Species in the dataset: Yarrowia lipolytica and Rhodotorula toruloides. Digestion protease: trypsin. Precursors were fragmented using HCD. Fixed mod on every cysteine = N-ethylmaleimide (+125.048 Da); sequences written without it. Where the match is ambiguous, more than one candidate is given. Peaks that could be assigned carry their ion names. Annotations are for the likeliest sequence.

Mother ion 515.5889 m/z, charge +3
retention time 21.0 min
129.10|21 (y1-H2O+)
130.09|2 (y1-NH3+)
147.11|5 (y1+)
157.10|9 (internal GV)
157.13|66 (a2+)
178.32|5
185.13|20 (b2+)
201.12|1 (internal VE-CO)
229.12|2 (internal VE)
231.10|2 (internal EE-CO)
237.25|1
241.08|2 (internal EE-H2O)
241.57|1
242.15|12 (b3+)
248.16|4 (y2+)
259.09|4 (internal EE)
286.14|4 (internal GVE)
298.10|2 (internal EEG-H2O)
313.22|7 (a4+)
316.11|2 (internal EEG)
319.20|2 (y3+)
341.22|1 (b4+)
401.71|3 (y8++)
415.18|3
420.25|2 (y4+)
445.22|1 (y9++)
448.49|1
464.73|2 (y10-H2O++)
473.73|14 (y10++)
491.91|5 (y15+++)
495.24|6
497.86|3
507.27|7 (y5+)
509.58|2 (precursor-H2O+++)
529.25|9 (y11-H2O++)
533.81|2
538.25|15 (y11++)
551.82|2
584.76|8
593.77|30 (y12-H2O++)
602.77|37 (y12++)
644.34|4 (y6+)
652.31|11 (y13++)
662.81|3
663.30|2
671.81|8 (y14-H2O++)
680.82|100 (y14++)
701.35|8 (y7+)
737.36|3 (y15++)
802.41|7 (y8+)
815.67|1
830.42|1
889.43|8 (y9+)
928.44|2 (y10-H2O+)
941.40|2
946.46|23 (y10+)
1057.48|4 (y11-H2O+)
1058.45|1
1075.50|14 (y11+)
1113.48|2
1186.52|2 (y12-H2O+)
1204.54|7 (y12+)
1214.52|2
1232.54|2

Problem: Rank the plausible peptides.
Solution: ALGVEEGSTGHSTATK
Confidence: 99%